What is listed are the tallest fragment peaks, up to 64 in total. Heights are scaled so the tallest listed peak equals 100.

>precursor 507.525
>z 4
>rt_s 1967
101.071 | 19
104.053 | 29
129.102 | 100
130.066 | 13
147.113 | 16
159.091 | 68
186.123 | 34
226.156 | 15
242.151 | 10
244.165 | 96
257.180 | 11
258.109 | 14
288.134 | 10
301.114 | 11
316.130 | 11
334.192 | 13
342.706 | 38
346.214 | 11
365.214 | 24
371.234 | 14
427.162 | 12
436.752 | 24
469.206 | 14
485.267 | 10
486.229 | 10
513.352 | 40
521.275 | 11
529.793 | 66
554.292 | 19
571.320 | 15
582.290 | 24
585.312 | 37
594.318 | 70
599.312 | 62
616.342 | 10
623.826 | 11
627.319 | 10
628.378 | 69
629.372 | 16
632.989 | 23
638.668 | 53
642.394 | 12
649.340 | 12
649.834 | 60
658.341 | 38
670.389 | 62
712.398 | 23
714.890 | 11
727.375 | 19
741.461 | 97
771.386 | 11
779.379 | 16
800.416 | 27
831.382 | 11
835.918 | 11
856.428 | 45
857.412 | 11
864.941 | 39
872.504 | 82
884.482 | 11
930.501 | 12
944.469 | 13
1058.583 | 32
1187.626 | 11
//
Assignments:
- y1+ +K, 147.11
- y2+ +P, 244.17
- y4+ +RI, 513.35
- y4++, 257.18
- y5+ +D, 628.38
- y6+ +I, 741.46
- y6++, 371.23
- y7+ +M, 872.50
- y7++, 436.75
- y8+ +W, 1058.58
- y8++, 529.79
- y9+ +E, 1187.63
- y9++, 594.32
- y10++ +Q, 658.34
- y11++ +L, 714.89
- y13++ +GN, 800.42
- y14++ +E, 864.94
- y16+++ +GK, 638.67
- b5+, 485.27
- b6+ +N, 599.31
- b7+ +L, 712.40
- b14++, 835.92
- y1-H2O+, 129.10
- y2-H2O+, 226.16
- y8-NH3++, 521.28
- y9-H2O++, 585.31
- y10-H2O++, 649.34
- y10-NH3++, 649.83
- y14-NH3++, 856.43
- b6-NH3+, 582.29
- a6+, 571.32
- int GK, 186.12
- int LQ, 242.15
- int QE, 258.11
- int EW-CO, 288.13
- int EGN, 301.11
- int EW, 316.13
- Imm-Q, 101.07
- Imm-M, 104.05
- Imm-W, 159.09
Leading candidate: IGKEGNLQEWMIDRIPK, 0.99
Chemical formula: C90H147N25O26S
Intensity explained: 78%
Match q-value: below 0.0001
Protein: Glycosyl hydrolase (Amuc_1120, B2UR61)
Protein positions: 592-608
Organism: Akkermansia muciniphila
Neutral mass: 2026.071 Da
Order not shown by the fragments: G2-K3

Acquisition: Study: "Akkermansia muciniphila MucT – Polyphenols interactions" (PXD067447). Organism(s): Akkermansia muciniphila ATCC BAA-835. Conditions of this sample: strain: MucT (ATCC BAA-835); material: cells; medium: basal medium; treatment: vehicle control; time: 12 h. For digestion, trypsin was used. These are HCD spectra acquired on Orbitrap Exploris 480.